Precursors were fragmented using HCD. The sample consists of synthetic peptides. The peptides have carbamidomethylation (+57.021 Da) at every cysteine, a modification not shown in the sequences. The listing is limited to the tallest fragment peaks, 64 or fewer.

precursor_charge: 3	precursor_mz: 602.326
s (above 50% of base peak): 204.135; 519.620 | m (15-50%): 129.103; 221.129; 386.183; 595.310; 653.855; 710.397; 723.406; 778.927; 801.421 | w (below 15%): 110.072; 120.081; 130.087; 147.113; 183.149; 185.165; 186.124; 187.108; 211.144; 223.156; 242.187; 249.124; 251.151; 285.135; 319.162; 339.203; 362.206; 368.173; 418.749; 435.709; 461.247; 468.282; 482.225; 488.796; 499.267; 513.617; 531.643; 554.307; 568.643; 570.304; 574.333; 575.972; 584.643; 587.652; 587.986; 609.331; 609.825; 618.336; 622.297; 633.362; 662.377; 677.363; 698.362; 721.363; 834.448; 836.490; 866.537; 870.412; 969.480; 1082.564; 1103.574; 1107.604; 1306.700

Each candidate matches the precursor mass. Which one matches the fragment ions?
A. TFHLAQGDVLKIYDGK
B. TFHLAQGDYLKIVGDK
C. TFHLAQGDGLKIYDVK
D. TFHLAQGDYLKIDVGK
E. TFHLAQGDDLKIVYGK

TFHLAQGDVLKIYDGK (A).

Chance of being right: 99%
Peak assignments: {"y1": 147.11, "y2": 204.14, "y3": 319.16, "y4": 482.23, "y5": 595.31, "y6": 723.41, "y6^2": 362.21, "y7": 836.49, "y7^2": 418.75, "y8^2": 468.28, "y10": 1107.60, "y10^2": 554.31, "y11^2": 618.34, "y12": 1306.70, "y12^2": 653.86, "y13^2": 710.40, "y14^2": 778.93, "y14^3": 519.62, "y15^3": 568.64, "b2": 249.12, "b3": 386.18, "b4": 499.27, "b5": 570.30, "b6": 698.36, "b8": 870.41, "b8^2": 435.71, "b9": 969.48, "b10": 1082.56, "b12^2": 662.38, "b14^2": 801.42, "y1-18": 129.10, "y1-17": 130.09, "y2-18": 186.12, "y2-17": 187.11, "y11-18^2": 609.33, "y11-17^2": 609.83, "b3-18": 368.17, "a2": 221.13, "HL-28 internal": 223.16, "LK internal": 242.19, "HL internal": 251.15, "FH internal": 285.14, "imm(H)": 110.07, "imm(F)": 120.08}